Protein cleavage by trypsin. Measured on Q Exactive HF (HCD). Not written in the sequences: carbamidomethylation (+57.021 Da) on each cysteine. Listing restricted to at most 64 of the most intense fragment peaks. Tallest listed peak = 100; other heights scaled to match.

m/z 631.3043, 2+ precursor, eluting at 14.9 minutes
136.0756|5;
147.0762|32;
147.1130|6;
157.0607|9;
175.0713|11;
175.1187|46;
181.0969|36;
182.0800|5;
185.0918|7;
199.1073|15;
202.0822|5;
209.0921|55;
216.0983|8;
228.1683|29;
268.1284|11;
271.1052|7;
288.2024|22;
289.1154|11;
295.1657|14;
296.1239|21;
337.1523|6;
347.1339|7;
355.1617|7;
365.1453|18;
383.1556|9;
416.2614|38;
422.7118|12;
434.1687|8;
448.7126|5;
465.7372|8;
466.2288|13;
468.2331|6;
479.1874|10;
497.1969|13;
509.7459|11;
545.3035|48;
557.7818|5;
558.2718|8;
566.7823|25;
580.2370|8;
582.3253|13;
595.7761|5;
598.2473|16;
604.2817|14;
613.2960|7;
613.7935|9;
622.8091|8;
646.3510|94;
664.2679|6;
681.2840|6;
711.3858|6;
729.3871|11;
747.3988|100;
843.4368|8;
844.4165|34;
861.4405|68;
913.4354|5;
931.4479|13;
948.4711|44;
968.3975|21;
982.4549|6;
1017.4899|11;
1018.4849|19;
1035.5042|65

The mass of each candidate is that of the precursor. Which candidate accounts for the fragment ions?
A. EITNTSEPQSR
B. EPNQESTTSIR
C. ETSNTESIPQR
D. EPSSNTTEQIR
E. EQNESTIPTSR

The answer is D. Matched b and y ions: 2 for A, 5 for B, 3 for C, 10 for D and 2 for E.

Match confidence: 99%
Fragment annotation:
y6+ 747.3988
y5+ 646.3510
y7+ 861.4405
y9+ 1035.5042
b2-H2O+ 209.0921
y4+ 545.3035
y1+ 175.1187
y8+ 948.4711
y3+ 416.2614
y7-NH3+ 844.4165
internal SS-CO 147.0762
y10++ 566.7823
y2+ 288.2024
b3-H2O+ 296.1239
y9-NH3+ 1018.4849
b6-H2O+ 598.2473
a2+ 199.1073
y8-NH3++ 466.2288
b5-H2O+ 497.1969
y8-NH3+ 931.4479
y7-NH3++ 422.7118
internal SS 175.0713
y9-NH3++ 509.7459
internal SSN 289.1154
y6-H2O+ 729.3871
y9-H2O+ 1017.4899
internal SS-H2O 157.0607
b4-H2O+ 383.1556
y8-H2O++ 465.7372
y7-H2O+ 843.4368
internal NT 216.0983
y10-NH3++ 558.2718
internal PS 185.0918
internal SSN-H2O 271.1052
internal SN 202.0822
y10-H2O++ 557.7818